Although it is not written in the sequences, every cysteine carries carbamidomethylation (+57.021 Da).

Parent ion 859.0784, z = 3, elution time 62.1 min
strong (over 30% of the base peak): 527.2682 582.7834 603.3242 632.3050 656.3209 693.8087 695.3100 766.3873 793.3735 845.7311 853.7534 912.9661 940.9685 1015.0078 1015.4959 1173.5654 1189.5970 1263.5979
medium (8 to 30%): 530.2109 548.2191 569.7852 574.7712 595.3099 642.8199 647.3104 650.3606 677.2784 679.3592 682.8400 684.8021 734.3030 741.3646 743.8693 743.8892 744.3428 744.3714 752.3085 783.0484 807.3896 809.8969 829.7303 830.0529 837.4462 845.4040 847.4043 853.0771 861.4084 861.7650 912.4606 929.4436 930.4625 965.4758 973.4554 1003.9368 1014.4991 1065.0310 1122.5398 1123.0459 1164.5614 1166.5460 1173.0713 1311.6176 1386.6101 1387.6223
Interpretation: TETDTFGPIKVPAECYYGAQTAR [0.99]
Modifications: only the fixed ones | Calculated monoisotopic mass: 2574.2061 Da | Mass error: +2.8 ppm | Precursor neutral mass: 2574.213 Da | Order not fixed by the main ion series: T1-E2, P8-I9, K10-V11, P12-A13, G18-R23
Peak annotations: 530.2109 b5-H2O+, 548.2191 b5+, 595.3099 b11++, 603.3242 y6+, 677.2784 b6-H2O+, 679.3592 b13++, 684.8021 y12-H2O++, 693.8087 y12++, 734.3030 b7-H2O+, 743.8693 b14++, 744.3714 b14++ iso1, 752.3085 b7+, 766.3873 y7+, 807.3896 y14++, 853.0771 prec-H2O+++, 912.4606 y16++, 912.9661 y16++ iso1, 929.4436 y8+, 940.9685 y17++, 1014.4991 y18++, 1015.0078 y18++ iso1, 1065.0310 y19++, 1122.5398 y20++, 1123.0459 y20++ iso1, 1164.5614 y21-NH3++, 1173.0713 y21++, 1173.5654 y21++ iso1, 1189.5970 b11+, 1386.6101 y12+, 1387.6223 y12+ iso1

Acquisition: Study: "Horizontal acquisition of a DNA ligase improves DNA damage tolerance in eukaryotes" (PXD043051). The material is from Adineta vaga. Experimental condition: material: whole animal soluble protein extract. Peptides were produced with trypsin as the protease. Acquisition instrument: timsTOF Pro.